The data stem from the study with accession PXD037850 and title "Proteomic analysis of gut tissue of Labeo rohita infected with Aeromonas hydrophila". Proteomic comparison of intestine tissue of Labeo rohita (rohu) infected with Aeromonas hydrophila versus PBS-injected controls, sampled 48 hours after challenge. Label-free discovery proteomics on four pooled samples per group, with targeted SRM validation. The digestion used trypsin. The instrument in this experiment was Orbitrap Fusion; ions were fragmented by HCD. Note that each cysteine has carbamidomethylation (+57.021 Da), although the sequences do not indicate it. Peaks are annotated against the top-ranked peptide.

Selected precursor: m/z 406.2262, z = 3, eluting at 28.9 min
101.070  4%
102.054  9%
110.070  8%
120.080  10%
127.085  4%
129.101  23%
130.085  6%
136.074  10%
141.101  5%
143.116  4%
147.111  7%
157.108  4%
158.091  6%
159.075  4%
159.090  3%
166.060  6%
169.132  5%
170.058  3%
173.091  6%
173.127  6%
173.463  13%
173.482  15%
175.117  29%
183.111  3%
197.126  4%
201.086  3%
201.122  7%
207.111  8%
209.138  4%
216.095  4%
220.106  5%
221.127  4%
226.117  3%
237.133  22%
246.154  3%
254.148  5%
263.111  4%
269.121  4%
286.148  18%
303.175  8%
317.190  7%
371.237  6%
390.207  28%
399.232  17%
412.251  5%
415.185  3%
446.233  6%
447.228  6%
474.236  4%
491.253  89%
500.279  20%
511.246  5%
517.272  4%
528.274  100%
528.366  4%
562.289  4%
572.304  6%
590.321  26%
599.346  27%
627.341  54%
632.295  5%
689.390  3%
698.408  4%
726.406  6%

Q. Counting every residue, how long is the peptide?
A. 10 residues in total.

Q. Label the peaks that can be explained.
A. 175.117 = y1 +R, 303.175 = y2 +Q, 390.207 = y3 +S, 491.253 = y4 +T, 590.321 = y5 +V, 689.390 = y6 +V, 286.148 = b2 +RE, 399.232 = b3 +I, 528.274 = b4 +E, 627.341 = b5 +V, 726.406 = b6 +V, 157.108 = y1-H2O, 158.091 = y1-NH3, 269.121 = b2-NH3, 511.246 = b4-NH3, 371.237 = a3, 500.279 = a4, 599.346 = a5, 173.127 = int(VT-CO), 183.111 = int(VT-H2O), 201.122 = int(VT), 216.095 = int(SQ), 101.070 = imm. Q, 102.054 = imm. E

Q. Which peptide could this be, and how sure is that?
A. REIEVVTSQR, probability 0.99

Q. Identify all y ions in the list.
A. y1, y2, y3, y4, y5 and y6.

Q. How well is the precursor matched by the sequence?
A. Against the calculated m/z of 406.2263, the error is -0.3 ppm.